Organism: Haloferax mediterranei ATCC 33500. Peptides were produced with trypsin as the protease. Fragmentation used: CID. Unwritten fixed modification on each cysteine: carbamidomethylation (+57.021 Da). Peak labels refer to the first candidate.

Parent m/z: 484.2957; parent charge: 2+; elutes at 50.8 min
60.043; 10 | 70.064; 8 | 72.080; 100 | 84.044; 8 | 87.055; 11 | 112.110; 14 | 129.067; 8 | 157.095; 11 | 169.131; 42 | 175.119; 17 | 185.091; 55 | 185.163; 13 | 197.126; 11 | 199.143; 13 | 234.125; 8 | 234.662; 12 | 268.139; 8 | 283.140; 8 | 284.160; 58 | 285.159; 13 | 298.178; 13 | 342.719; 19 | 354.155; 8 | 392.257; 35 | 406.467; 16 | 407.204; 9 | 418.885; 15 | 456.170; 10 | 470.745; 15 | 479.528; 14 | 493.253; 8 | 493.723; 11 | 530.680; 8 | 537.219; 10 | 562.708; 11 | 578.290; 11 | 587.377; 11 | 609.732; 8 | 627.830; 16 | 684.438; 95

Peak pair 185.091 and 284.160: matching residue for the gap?
Spacing 99.069 -> valine (V), residue mass 99.068.

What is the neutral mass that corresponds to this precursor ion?
966.577 Da, the result of (m/z minus 1.00728) times 2.

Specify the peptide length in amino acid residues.
9 residues.

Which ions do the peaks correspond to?
- y_1, 175.119
- y_5, 587.377
- y_6, 684.438
- y_6++, 342.719
- y_7++, 392.257
- b_2, 185.091
- b_3, 284.160
- a_1, 60.043
- a_2, 157.095
- int(PV), 197.126
- int(PVT), 298.178
- immonium P, 70.064
- immonium V, 72.080

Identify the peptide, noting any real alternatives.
{"SPVPVTIVR": "90%"}

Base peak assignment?
m/z 72.080 is due to immonium V, that is, the immonium ion of valine.

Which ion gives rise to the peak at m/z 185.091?
m/z 185.091 is labelled b_2, which refers to the first 2 residues (SP), charge 1+.

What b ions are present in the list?
b2 and b3.

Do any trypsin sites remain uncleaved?
Count: 0.